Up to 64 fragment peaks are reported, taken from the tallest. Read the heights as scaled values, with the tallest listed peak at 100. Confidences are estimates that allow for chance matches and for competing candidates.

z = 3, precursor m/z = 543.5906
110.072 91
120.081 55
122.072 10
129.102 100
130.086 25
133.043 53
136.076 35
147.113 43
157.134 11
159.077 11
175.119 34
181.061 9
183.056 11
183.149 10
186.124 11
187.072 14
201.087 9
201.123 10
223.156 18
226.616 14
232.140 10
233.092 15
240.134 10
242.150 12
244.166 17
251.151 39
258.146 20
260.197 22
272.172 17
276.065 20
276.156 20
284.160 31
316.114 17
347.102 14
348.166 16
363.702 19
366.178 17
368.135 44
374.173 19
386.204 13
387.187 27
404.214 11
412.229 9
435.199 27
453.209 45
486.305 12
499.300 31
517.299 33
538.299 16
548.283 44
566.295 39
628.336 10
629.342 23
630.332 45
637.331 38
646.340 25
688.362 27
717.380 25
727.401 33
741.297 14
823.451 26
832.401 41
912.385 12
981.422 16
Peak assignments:
147.113 → y1 +K
276.156 → y2 +E
404.214 → y3 +Q
517.299 → y4 +L
646.340 → y5 +E
717.380 → y6 +A
832.401 → y7 +D
251.151 → b2 +HL
366.178 → b3 +D
453.209 → b4 +S
566.295 → b5 +I
637.331 → b6 +A
912.385 → b8 +C(cam)D
129.102 → y1-H2O
130.086 → y1-NH3
258.146 → y2-H2O
386.204 → y3-H2O
387.187 → y3-NH3
628.336 → y5-H2O
348.166 → b3-H2O
435.199 → b4-H2O
548.283 → b5-H2O
223.156 → a2
538.299 → a5
159.077 → internal-DA-CO
187.072 → internal-DA
201.087 → internal-AE
201.123 → internal-SI
242.150 → internal-LQ
276.065 → internal-C(cam)D
316.114 → internal-DAE
347.102 → internal-AC(cam)D
110.072 → H immonium
133.043 → C(cam) immonium
Best candidate: HLDSIAC(cam)DAELQEK (high, 99%)
Modifications: carbamidomethylation on C7
Calculated mass: 1627.7512 Da
Share of listed intensity explained: 60%
Backbone bonds with an ion: 12 of 13
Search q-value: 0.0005

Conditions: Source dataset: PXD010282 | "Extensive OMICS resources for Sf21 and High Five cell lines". Species listed for the study: Spodoptera frugiperda and Trichoplusia ni. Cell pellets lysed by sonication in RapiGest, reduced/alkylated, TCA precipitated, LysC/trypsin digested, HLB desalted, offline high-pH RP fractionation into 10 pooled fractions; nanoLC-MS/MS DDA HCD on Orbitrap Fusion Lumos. Sample details: strain: Sf21; material: cells; extract: tryptic peptides, high pH reversed-phase prefractionated; method: MaxQuant Andromeda peak list, HCD FTMS. Protease: trypsin. Peaks come from MaxQuant's processed lists, in which most multiply charged fragments are given as 1+.